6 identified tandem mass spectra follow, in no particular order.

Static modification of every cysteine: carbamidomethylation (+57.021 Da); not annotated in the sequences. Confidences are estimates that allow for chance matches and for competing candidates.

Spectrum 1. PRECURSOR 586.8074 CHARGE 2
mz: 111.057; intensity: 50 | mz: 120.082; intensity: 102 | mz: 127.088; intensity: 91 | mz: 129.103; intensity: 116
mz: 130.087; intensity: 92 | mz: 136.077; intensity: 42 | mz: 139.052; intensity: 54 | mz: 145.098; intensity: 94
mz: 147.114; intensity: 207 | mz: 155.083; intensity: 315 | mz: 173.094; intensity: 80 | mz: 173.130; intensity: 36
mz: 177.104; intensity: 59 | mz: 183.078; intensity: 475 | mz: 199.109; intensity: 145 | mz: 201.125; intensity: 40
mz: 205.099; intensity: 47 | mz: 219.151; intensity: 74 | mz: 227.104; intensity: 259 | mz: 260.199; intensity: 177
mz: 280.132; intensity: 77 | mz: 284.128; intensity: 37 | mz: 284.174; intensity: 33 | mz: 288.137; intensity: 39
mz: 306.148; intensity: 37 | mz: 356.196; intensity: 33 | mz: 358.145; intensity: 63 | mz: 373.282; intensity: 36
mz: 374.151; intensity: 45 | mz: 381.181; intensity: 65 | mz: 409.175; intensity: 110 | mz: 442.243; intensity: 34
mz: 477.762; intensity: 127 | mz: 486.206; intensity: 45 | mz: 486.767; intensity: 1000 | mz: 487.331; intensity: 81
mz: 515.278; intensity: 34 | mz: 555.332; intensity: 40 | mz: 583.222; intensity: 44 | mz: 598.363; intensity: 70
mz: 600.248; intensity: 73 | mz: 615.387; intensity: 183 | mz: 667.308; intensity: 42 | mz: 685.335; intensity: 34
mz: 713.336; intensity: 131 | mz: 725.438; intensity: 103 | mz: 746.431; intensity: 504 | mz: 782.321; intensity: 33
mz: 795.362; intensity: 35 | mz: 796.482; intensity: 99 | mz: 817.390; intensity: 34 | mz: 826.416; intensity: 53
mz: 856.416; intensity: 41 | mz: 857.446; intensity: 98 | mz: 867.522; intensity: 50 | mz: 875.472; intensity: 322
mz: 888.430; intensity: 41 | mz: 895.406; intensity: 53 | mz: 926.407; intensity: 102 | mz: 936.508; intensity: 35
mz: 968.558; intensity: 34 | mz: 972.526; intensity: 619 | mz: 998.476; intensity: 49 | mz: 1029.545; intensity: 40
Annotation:
- y1, 147.114
- y2, 260.199
- y3, 373.282
- y4, 487.331
- y5, 615.387
- y6, 746.431
- y7, 875.472
- y8, 972.526
- y8++, 486.767
- y9, 1029.545
- y9++, 515.278
- y1-H2O, 129.103
- y1-NH3, 130.087
- y5-NH3, 598.363
- y8-H2O++, 477.762
- b2-H2O, 183.078
- b3-H2O, 280.132
- b4-H2O, 409.175
- b7-H2O, 782.321
- b8-H2O, 895.406
- a2, 173.094
- internal-GP-CO, 127.088
- internal-GP, 155.083
- internal-PE-CO, 199.109
- internal-PE, 227.104
- internal-GPE, 284.128
- internal-QNI, 356.196
- internal-PEM, 358.145
- internal-MQN, 374.151
- internal-PEMQ, 486.206
- internal-PEMQN, 600.248
- internal-PEMQNI, 713.336
Peptide: (+42.01)-TGPEMQNILK [99%]
Mass error: +8.1 ppm

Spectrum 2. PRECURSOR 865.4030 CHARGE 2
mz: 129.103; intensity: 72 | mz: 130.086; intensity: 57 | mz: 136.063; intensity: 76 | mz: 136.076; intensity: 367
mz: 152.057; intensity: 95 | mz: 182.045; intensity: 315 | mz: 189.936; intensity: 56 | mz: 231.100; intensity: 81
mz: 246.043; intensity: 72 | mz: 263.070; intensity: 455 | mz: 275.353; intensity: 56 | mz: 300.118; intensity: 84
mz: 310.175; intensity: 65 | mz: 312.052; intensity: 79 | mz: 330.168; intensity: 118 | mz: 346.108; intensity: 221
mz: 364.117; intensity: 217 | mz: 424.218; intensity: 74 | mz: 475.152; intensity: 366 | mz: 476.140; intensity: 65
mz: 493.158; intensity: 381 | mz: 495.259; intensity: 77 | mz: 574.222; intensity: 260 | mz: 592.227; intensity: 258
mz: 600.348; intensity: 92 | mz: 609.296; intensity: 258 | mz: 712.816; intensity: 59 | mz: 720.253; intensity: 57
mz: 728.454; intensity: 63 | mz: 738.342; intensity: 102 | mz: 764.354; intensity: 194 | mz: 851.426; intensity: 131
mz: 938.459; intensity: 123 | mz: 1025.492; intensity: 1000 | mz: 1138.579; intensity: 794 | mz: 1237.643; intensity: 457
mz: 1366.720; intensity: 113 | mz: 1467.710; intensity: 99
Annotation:
- y2, 310.175
- y3, 424.218
- y4, 495.259
- y5, 609.296
- y6, 738.342
- y7, 851.426
- y8, 938.459
- y9, 1025.492
- y10, 1138.579
- y11, 1237.643
- y13, 1467.710
- b2, 263.070
- b3, 364.117
- b4, 493.158
- b5, 592.227
- y1-H2O, 129.103
- y1-NH3, 130.086
- b3-CH4SO, 300.118
- b3-H2O, 346.108
- b4-H2O, 475.152
- b5-H2O, 574.222
- internal-TE, 231.100
- internal-TEV, 330.168
- Y immonium, 136.076
Peptide: DM(+15.99)TEVISSLENANYK [99%]
Mass error: +2.2 ppm

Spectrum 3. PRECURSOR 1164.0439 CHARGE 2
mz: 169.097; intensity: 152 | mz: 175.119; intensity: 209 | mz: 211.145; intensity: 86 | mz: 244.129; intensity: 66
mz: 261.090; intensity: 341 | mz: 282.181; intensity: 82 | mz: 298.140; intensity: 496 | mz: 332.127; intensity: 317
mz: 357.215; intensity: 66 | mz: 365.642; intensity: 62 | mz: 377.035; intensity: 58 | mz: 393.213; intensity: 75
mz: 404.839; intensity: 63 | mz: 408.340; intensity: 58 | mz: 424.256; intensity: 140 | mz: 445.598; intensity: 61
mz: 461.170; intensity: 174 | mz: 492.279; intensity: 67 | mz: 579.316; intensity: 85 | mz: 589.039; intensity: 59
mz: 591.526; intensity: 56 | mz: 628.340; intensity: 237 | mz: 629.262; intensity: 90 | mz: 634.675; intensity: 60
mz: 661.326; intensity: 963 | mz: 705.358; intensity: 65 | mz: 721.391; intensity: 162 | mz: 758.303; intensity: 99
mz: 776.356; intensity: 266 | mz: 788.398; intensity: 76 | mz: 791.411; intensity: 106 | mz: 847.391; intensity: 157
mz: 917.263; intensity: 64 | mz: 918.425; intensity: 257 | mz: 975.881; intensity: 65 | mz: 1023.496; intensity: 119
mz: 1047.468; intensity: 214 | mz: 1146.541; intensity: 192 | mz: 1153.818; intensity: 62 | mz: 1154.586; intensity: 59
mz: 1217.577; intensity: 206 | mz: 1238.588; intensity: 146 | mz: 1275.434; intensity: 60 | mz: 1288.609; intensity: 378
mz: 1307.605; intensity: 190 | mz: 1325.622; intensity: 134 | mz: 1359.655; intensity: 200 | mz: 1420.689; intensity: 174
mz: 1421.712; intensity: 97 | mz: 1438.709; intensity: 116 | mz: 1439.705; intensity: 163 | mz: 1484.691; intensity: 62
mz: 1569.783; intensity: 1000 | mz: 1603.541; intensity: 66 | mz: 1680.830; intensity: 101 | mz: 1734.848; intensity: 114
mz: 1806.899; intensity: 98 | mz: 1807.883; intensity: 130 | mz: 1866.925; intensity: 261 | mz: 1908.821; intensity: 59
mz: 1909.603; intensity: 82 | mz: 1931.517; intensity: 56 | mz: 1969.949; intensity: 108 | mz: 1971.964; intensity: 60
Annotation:
- y1, 175.119
- y6, 661.326
- y7, 776.356
- y8, 847.391
- y9, 918.425
- y10, 1047.468
- y11, 1146.541
- y12, 1217.577
- y13, 1288.609
- y14, 1359.655
- y16, 1569.783
- y19, 1866.925
- b2, 261.090
- b3, 332.127
- b4, 461.170
- b6, 629.262
- b7, 758.303
- y17-H2O, 1680.830
- internal-PA, 169.097
- internal-PL, 211.145
- internal-PLA, 282.181
- internal-AEP, 298.140
- internal-PLAAA, 424.256
- internal-PAEPLA, 579.316
Peptide: MEAEPAEPLAAAVEAAN(+0.98)GAEQTR [99%]
Mass error: -0.6 ppm

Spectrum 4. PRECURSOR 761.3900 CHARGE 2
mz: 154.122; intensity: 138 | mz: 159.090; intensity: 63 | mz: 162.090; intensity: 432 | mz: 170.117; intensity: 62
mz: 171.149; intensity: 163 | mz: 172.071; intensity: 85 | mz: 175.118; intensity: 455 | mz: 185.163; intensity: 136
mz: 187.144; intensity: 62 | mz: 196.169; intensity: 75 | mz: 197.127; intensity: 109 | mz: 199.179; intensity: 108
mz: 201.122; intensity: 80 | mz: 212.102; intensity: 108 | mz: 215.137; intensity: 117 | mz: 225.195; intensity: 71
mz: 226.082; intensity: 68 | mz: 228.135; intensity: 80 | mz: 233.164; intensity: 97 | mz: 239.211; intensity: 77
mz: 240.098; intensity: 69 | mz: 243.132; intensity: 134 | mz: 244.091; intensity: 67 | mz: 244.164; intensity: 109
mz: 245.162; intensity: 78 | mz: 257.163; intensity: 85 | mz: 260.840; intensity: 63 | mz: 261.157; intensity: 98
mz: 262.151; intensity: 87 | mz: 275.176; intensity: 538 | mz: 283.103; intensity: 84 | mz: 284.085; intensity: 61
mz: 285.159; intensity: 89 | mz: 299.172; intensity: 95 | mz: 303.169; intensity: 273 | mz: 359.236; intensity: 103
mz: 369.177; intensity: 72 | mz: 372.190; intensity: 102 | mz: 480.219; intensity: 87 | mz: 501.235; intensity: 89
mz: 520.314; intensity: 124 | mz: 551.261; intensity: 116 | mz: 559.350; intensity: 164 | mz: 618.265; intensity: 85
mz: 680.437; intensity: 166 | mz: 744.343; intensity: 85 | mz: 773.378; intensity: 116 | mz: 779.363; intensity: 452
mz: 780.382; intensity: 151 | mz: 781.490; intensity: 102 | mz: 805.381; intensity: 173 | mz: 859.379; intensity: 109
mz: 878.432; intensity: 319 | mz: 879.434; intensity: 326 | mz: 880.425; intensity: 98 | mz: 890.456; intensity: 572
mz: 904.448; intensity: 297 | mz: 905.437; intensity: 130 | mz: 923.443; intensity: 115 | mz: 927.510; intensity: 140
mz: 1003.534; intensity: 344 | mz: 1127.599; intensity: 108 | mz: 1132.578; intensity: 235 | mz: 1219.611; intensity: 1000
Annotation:
- y1, 175.118
- y3, 359.236
- y5, 559.350
- y8, 890.456
- y9, 1003.534
- y10, 1132.578
- y11, 1219.611
- b2, 303.169
- b2-H2O, 285.159
- b3-H2O, 372.190
- b4-H2O, 501.235
- a1, 162.090
- a2, 275.176
- internal-LS, 201.122
- internal-EI-CO, 215.137
- internal-EI, 243.132
Peptide: (+42.01)-FLSEIESDSLALR [99%]
Mass error: -4.5 ppm

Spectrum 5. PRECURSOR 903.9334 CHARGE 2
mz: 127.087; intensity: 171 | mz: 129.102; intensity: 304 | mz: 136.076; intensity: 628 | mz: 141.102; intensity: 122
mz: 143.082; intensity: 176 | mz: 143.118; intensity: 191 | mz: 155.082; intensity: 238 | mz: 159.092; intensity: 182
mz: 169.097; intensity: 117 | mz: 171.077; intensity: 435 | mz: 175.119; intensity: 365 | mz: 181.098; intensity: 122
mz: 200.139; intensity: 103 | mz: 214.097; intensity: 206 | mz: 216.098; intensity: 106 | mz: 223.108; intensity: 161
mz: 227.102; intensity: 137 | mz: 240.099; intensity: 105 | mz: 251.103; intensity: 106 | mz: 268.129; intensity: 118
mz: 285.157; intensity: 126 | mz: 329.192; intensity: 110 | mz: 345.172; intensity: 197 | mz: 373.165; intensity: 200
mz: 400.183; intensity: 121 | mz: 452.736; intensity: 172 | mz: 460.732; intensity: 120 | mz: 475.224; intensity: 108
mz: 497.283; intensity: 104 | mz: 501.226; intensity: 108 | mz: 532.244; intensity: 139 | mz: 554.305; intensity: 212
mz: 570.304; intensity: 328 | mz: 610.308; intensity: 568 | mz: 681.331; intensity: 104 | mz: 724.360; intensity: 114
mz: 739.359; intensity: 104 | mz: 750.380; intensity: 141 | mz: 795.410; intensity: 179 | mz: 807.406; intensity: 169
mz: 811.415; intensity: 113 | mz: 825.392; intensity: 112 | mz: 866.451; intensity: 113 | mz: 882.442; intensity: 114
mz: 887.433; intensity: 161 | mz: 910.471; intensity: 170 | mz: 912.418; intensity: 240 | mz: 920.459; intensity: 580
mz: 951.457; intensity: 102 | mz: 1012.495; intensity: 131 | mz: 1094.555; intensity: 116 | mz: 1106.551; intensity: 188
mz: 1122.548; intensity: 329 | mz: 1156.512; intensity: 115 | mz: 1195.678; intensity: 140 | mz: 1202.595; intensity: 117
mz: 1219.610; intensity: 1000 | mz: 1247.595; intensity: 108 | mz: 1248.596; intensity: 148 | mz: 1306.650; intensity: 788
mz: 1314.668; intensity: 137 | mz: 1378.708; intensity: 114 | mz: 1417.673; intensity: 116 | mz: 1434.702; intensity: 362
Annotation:
- y1, 175.119
- y5, 681.331
- y7, 825.392
- y8, 912.418
- y10, 1122.548
- y11, 1219.610
- y11++, 610.308
- y12, 1306.650
- y13, 1434.702
- b2, 373.165
- b3, 501.226
- y11-NH3, 1202.595
- y13-NH3, 1417.673
- a2, 345.172
- internal-QS, 216.098
- Y immonium, 136.076
- W immonium, 159.092
Peptide: WWQSPPLSSGTQYNR [99%]
Mass error: +2.1 ppm

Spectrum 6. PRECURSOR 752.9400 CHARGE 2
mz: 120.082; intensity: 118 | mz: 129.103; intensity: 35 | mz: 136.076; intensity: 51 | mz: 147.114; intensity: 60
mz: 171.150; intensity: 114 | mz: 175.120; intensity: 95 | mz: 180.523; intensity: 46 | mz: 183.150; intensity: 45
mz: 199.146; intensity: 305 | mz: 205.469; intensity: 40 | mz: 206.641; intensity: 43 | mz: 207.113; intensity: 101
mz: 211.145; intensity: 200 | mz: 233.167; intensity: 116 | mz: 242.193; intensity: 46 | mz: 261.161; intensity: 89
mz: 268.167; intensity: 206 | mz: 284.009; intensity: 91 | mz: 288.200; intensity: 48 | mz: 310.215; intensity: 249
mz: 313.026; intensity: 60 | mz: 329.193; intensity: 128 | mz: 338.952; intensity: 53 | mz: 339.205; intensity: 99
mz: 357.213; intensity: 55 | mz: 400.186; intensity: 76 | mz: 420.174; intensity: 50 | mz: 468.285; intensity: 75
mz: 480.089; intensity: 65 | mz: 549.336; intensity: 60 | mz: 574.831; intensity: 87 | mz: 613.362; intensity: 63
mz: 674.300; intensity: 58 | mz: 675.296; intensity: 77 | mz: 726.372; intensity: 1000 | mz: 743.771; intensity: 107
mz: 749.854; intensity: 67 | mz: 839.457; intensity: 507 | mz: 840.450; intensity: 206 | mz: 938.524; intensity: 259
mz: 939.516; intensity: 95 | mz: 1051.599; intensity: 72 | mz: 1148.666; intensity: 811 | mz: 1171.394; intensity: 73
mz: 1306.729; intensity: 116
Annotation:
- y1, 175.120
- y3, 329.193
- y6, 726.372
- y7, 839.457
- y8, 938.524
- y9, 1051.599
- y10, 1148.666
- y10++, 574.831
- y12, 1306.729
- b2, 199.146
- b4, 357.213
- b3-H2O, 268.167
- b4-H2O, 339.205
- b6-H2O, 549.336
- a2, 171.150
- internal-PL-CO, 183.150
- internal-PL, 211.145
- internal-PLV, 310.215
Peptide: VVSAPLVLPWNPGR [99%]
Mass error: +6.2 ppm

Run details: The sample comes from Homo sapiens. Protease: trypsin. Fragmentation was done with HCD.